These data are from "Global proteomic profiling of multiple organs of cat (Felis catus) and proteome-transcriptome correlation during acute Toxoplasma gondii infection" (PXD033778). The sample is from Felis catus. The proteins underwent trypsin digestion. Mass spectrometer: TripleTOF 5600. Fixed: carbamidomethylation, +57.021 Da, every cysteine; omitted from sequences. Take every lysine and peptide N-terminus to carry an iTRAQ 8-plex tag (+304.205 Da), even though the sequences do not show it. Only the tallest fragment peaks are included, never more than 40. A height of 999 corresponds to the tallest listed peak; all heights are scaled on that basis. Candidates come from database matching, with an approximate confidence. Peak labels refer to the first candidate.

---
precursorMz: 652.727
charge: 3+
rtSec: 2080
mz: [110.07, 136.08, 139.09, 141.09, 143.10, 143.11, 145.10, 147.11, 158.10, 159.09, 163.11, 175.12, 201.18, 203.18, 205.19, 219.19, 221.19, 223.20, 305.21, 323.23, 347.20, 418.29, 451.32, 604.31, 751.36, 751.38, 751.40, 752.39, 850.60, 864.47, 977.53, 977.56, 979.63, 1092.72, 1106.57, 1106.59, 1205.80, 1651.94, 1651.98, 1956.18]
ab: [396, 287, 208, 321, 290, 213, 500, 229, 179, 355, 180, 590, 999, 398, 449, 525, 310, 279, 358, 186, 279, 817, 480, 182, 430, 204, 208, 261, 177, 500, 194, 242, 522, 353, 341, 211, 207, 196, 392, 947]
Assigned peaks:
y1	175.12
y3	347.20
y5	604.31
y6	751.38
y7	864.47
y8	977.53
y9	1106.59
b1	418.29
b2	850.60
b3	979.63
b4	1092.72
b5	1205.80
y1-NH3	158.10
p	1956.18
cleaved tag	305.21
Call: LKELIFQETAR [confident]
Formula: C75[13C]14H150N22[15N]2O24; Calculated mass: 1955.1665 Da; Intensity explained: 40%; Bond coverage: 8 of 10; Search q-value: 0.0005; Protein: Mitogen-activated protein kinase (MAPK3, A0ABI7ZVT5); Taxon: Felis catus; Neutral mass: 1955.159 Da; Order not shown by the fragments: Q7-E8, T9-A10